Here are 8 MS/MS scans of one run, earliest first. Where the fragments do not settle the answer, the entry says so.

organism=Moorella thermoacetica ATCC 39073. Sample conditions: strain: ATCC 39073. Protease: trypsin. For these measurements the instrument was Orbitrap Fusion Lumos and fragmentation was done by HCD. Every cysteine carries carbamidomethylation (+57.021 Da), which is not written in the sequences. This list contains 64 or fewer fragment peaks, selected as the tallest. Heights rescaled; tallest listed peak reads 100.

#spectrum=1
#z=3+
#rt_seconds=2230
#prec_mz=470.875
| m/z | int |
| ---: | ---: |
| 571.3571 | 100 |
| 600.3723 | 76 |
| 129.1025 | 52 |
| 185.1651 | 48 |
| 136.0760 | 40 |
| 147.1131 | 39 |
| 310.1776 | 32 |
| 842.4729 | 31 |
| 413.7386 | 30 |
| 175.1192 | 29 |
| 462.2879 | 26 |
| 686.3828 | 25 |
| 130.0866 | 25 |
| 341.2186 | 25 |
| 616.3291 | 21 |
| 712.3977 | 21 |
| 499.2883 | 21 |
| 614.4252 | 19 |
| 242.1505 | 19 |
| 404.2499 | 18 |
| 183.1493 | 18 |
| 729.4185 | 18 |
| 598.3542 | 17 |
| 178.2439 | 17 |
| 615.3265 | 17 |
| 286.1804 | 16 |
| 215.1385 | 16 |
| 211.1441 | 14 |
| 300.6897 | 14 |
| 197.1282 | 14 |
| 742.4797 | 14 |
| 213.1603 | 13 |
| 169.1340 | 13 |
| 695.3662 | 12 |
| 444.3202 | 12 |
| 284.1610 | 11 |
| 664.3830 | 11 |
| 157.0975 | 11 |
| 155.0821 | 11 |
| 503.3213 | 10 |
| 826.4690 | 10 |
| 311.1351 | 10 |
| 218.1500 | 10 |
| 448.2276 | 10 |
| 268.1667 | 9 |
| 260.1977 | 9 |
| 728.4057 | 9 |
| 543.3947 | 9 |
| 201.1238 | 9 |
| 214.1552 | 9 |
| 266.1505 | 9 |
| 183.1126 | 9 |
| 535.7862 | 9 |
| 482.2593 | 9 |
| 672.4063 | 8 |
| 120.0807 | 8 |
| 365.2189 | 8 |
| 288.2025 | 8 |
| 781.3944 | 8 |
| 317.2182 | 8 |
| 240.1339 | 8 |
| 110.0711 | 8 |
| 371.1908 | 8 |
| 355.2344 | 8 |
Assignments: no assignments
Putative peptide: no reliable match
Part of the spectrum fits: KEIQVNVPVSVAK/3 at m/z 470.95, with y1 147.1131, y2 218.1500, y3 317.2182, y4 404.2499, b4 499.2883, y5 503.3213, b5 598.3542, y6 600.3723, b6 712.3977

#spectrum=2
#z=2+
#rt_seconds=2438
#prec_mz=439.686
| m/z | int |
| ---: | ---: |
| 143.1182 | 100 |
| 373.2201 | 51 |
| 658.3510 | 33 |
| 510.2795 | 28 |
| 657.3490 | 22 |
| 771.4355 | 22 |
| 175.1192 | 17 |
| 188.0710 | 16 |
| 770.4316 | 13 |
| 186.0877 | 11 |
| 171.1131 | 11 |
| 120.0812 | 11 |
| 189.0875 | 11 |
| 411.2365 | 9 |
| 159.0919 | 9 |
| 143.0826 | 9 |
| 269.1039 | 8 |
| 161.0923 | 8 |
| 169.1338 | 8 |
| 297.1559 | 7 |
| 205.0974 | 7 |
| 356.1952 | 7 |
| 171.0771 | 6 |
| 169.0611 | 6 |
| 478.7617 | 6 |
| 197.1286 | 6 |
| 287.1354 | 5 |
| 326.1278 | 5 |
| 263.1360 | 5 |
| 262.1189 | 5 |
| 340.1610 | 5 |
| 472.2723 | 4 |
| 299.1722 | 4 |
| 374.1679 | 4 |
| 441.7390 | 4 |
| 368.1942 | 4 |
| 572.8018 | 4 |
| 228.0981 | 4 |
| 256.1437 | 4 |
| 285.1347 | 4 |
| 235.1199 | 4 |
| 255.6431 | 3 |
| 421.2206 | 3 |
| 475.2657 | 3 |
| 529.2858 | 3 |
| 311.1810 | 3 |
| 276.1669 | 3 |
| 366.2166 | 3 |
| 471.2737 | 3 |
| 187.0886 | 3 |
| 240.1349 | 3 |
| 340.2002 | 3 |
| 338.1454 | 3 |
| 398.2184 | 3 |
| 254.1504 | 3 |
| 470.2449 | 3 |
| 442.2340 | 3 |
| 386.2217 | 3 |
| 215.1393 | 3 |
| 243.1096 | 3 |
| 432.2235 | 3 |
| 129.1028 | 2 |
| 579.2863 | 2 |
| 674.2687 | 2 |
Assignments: no assignments
Putative peptide: unassigned

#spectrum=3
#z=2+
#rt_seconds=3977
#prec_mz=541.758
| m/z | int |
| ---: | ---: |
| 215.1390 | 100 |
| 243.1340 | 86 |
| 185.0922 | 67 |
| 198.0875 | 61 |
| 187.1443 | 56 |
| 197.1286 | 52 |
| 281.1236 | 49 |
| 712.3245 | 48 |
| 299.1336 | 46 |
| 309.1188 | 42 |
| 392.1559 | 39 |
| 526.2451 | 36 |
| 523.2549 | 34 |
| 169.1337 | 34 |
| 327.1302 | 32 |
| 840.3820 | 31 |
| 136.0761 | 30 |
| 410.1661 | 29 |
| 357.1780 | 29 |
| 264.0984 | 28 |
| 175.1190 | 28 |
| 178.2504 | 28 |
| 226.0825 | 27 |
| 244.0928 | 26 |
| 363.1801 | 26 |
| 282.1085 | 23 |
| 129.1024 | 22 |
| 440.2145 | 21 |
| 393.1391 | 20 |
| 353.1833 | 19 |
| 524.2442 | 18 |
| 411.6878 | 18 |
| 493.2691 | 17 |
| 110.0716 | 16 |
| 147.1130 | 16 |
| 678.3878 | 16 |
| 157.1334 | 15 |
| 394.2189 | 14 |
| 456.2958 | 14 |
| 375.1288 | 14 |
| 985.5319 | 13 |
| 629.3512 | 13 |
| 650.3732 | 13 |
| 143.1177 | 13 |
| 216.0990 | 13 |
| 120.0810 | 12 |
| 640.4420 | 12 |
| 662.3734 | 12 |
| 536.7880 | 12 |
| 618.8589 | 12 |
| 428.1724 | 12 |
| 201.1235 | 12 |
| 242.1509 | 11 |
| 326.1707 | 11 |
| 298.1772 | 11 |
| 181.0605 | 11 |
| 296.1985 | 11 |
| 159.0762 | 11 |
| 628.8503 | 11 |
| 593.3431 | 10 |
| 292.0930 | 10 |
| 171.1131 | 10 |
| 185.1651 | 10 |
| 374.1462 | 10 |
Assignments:
136.0761 immonium Y
175.1190 y1
215.1390 a2
243.1340 b2
353.1833 b3-H2O
363.1801 y3
526.2451 y4
712.3245 y5
840.3820 y6
Putative peptide: EIQWYGMR
Chance of being right: 0.85

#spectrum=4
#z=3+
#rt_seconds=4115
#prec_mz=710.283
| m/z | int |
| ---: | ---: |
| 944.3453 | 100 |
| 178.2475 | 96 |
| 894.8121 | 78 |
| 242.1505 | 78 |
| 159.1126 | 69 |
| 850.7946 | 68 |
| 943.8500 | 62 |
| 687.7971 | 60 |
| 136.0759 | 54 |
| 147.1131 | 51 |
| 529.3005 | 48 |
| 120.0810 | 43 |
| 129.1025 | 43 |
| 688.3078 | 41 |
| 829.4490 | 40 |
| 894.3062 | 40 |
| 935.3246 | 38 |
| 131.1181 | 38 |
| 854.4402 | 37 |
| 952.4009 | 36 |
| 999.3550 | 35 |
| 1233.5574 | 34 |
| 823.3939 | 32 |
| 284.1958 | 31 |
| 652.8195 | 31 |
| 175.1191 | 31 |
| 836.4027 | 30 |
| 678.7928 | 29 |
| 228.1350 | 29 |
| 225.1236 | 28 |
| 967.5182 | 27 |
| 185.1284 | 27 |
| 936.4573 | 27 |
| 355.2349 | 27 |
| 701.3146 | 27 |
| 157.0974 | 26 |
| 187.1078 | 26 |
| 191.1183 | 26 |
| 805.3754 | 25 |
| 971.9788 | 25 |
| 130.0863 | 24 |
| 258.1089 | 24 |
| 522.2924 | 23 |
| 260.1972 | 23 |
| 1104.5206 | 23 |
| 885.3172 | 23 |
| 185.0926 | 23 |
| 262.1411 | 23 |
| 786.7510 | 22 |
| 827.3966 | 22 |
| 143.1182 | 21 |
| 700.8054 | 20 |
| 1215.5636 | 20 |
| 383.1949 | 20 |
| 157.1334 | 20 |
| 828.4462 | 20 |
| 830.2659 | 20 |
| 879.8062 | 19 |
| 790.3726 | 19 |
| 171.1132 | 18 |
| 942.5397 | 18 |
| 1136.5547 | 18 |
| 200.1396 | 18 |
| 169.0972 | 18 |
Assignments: no assignments
Putative peptide: none found

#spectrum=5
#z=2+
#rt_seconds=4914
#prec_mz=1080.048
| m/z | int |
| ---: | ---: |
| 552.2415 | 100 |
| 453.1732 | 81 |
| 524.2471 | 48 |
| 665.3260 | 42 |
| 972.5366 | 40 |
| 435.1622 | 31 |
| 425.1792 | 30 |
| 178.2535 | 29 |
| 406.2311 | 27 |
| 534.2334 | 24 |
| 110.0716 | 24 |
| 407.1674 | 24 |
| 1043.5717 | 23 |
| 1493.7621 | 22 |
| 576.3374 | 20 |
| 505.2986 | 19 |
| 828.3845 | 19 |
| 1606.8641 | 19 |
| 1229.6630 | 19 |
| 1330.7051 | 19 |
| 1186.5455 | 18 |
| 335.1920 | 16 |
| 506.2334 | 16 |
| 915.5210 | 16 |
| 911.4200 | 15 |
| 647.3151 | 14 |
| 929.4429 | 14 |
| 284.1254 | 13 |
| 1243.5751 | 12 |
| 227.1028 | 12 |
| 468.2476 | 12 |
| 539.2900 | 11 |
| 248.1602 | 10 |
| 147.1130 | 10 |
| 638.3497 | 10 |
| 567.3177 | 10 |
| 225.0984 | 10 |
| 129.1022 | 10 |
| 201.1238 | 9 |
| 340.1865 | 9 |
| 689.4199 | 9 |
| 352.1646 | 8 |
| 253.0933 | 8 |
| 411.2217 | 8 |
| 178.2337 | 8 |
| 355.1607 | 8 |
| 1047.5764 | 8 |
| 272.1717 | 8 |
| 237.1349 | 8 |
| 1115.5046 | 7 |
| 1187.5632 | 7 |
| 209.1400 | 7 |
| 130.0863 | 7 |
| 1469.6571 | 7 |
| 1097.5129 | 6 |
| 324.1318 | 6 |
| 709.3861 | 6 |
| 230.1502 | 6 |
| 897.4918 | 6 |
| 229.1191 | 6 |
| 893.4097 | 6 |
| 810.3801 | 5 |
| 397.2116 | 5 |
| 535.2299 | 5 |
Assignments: no assignments
Putative peptide: no confident match
Part of the spectrum fits: EADHVIYTWAGPEIAVASTK/2 at m/z 1079.55, with y1 147.1130, y2 248.1602, y3 335.1920, y4 406.2311, b4 453.1732, y5 505.2986, b5 552.2415, y6 576.3374, b6 665.3260, y7 689.4199, b7 828.3845, y9 915.5210, y10 972.5366, y11 1043.5717, b10 1186.5455, b11 1243.5751, y13 1330.7051, y14 1493.7621

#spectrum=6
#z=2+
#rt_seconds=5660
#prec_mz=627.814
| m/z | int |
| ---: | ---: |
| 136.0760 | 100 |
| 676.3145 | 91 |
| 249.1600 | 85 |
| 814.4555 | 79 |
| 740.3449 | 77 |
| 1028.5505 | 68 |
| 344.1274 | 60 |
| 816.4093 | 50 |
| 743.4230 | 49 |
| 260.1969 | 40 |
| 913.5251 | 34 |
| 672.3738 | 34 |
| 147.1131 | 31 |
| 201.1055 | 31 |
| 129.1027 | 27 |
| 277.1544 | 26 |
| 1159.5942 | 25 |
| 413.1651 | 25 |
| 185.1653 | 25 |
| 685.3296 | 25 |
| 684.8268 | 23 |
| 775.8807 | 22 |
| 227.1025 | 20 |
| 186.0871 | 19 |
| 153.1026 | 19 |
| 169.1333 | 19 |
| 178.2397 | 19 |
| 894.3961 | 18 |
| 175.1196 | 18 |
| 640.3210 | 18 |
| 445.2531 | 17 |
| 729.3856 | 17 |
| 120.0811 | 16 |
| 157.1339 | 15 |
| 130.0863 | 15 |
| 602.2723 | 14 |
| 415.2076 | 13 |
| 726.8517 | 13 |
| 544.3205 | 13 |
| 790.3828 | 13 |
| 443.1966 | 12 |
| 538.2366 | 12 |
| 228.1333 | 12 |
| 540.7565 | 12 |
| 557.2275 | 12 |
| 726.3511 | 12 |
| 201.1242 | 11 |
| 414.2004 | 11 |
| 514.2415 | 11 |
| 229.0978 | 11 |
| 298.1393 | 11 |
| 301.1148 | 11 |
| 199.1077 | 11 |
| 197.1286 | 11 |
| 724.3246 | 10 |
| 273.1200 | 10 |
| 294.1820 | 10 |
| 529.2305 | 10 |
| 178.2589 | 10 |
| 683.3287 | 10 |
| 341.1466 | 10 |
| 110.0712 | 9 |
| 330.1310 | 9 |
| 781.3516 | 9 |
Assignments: no assignments
Putative peptide: unassigned

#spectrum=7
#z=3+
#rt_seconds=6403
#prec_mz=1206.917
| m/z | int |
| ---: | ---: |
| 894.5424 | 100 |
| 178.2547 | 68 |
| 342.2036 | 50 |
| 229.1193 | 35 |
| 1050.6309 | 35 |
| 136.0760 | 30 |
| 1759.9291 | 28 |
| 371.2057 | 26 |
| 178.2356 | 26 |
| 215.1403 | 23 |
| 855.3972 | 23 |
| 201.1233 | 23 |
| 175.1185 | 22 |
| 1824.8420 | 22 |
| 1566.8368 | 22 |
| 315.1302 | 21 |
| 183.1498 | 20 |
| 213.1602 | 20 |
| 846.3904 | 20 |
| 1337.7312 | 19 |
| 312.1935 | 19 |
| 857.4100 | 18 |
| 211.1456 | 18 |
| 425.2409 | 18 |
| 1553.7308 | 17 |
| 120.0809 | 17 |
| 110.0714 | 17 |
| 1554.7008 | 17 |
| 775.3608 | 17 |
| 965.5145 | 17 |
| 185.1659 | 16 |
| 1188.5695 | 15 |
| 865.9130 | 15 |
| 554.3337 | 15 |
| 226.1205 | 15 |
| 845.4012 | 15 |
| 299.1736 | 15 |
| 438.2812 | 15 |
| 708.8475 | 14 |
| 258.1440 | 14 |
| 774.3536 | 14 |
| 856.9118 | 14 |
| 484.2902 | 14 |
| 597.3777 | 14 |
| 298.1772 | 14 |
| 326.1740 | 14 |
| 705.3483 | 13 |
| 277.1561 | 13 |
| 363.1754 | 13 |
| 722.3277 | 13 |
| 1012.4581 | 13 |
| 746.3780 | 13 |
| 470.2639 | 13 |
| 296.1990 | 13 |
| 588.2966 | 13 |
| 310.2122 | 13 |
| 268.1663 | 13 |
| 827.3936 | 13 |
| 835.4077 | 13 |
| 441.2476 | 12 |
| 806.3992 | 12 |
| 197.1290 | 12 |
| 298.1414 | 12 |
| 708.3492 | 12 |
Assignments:
110.0714 immonium H
201.1233 a2
229.1193 b2
298.1772 int. PSI
342.2036 b3
371.2057 y3
484.2902 y4
597.3777 y5
894.5424 y8
1050.6309 y10
1188.5695 y20^2
Putative peptide: LDLLTVDGSGGGTGMSPWNM[Oxidation]M[Oxidation]ETWGVPSILLHSK
Chance of being right: 0.35
Also possible: LDLLTVDGSGGGTGM[Oxidation]SPWNMM[Oxidation]ETWGVPSILLHSK, 0.30; LDLLTVDGSGGGTGM[Oxidation]SPWNM[Oxidation]METWGVPSILLHSK, 0.25

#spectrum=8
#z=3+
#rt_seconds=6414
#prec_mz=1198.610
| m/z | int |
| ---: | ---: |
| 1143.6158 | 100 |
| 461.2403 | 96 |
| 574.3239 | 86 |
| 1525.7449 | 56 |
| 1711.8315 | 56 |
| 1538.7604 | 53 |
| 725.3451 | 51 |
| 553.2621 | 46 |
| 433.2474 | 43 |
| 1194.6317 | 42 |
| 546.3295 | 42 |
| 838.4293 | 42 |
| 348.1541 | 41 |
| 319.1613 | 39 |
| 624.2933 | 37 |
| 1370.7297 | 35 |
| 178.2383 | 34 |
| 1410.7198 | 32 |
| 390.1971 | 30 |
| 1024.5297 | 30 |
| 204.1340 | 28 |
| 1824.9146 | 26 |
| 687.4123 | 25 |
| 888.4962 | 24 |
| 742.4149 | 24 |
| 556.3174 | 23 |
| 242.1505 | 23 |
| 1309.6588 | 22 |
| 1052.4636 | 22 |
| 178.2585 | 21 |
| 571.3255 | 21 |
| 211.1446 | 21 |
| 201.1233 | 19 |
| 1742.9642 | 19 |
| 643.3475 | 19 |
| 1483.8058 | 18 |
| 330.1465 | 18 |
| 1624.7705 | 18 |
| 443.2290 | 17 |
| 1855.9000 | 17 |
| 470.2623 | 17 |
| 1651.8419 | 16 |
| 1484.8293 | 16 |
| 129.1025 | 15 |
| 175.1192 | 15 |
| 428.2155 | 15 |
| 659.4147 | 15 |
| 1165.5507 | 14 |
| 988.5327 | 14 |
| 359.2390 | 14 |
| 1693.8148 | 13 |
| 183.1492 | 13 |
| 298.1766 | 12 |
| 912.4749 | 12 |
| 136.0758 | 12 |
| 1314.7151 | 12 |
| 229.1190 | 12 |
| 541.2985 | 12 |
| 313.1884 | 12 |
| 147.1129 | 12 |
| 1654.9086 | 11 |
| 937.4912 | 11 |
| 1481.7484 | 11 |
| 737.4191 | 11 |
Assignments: no assignments
Putative peptide: no confident match